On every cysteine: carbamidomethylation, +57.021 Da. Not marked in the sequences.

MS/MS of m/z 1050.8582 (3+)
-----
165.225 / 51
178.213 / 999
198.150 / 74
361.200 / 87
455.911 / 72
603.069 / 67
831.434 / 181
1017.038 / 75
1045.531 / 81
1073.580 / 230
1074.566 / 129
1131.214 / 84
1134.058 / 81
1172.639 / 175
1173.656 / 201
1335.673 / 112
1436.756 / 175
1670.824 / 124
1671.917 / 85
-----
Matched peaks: y2 (361.200), y6 (831.434), y7 (1073.580), y8 (1172.639), y10 (1436.756), y12 (1670.824)
Match: EVFTK[+114.0429]NMLTSSGASFTYVK[+114.0429]EIEVWR
ID confidence: 0.35
Observed mass: 3149.553 Da

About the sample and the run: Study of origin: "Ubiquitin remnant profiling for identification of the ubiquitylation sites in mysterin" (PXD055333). The specimen is from Homo sapiens. Conditions of this sample: strain: HEK293T; material: cells; genotype: mysterin RING finger and RZ finger mutant (H4014N/H4509A) overexpression; extract: K-ε-GG ubiquitin remnant peptide enrichment. The protein sample was treated with trypsin for digestion. Note that the data were acquired on Orbitrap Fusion Lumos with HCD fragmentation.